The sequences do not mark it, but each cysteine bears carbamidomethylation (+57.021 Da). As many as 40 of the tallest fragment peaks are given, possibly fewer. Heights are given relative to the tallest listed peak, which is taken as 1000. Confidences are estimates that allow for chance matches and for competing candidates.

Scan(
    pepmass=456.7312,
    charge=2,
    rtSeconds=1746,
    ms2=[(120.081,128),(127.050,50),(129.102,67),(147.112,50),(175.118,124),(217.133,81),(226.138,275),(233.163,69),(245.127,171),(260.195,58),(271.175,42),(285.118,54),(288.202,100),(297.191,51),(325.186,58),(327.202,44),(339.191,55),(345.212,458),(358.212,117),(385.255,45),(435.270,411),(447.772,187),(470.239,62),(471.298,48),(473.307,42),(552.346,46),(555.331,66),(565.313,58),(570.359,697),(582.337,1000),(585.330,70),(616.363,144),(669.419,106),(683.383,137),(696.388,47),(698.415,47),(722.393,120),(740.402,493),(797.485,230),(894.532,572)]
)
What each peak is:
y1 +R: 175.118
y2 +L: 288.202
y3 +F: 435.270
y4 +F: 582.337
y5 +T: 683.383
y6 +G: 740.402
y2-NH3: 271.175
y4-NH3: 565.313
y6-H2O: 722.393
F immonium: 120.081
Suggested sequence: GDGTFFLR
Reliability: 99%
Lower-ranked matches: none
Modified residues: none; Formula: C42H61N11O12; Theoretical neutral mass: 911.4501 Da; Mass error: -2.5 ppm; Cleavages seen: 6 of 7; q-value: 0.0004; Precursor neutral mass: 911.448 Da; Order taken from the database: G1-D2
Further peaks fit a co-eluting peptide: LPFIPGAVPKPTK, charge 3, m/z 455.61; its peaks: y1 147.112, y3 345.212, b3 358.212, y4 473.307, y5 570.359, y8 797.485, y9 894.532

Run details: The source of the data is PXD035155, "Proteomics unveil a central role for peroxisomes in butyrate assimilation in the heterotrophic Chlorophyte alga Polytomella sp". Organism of origin: Polytomella sp. SAG 198.80. Conditions of this sample: strain: SAG 198.80; material: cells; medium: HBP medium with butyrate (1 gC/L); time: exponential growth phase. The peptides come from proteins digested with trypsin. The mass spectrometer used for acquisition was Q Exactive HF.